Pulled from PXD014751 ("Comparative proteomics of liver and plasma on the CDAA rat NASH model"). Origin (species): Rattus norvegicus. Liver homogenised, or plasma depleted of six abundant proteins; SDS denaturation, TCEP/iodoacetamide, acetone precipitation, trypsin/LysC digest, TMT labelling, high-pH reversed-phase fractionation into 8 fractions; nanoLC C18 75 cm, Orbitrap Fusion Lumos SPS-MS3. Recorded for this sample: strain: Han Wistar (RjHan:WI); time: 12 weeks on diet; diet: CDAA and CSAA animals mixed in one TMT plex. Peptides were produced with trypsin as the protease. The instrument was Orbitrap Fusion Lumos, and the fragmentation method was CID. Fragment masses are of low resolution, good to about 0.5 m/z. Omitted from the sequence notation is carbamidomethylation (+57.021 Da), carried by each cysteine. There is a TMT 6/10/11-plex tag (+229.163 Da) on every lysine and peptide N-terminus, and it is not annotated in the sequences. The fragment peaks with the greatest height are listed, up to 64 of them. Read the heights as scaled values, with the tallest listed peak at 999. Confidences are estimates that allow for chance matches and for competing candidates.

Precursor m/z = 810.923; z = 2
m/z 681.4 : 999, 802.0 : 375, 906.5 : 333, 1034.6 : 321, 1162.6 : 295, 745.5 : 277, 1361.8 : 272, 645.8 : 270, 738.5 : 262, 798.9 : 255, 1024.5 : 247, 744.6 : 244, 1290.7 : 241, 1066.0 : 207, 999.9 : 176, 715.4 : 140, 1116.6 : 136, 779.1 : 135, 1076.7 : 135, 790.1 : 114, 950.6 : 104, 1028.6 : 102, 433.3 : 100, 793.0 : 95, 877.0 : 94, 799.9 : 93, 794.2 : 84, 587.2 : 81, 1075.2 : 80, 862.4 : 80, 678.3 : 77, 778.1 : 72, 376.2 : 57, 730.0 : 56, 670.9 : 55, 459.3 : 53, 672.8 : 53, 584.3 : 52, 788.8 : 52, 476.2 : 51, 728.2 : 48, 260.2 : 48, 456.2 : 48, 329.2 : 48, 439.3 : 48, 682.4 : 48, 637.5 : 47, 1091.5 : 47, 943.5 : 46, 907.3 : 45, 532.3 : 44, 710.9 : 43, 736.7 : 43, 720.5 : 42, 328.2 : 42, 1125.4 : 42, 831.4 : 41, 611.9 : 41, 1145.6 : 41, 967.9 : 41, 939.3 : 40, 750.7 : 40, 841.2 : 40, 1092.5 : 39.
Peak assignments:
y2+: 260.2
b1+: 329.2
y4+: 459.3
b2+: 476.2
y5+: 587.2
b4+: 678.3
y6+: 715.4
p-H2O++: 802.0
b6+: 906.5
b6+ isotope: 907.3
y8+: 943.5
b7+: 1034.6
b8+: 1162.6
b9+: 1290.7
b10+: 1361.8
Best candidate: VFSDEVQQQAQL, probability 0.99
Mods: only the fixed ones
Explained intensity: 30%
Cleavages seen: 8 of 11
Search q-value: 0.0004
From protein: Eukaryotic translation initiation factor 3 subunit L (Eif3l, A0A8I5ZLD0)
Protein's organism: Rattus norvegicus
Neutral mass: 1619.831 Da
Cleavage: one end was not made by the enzyme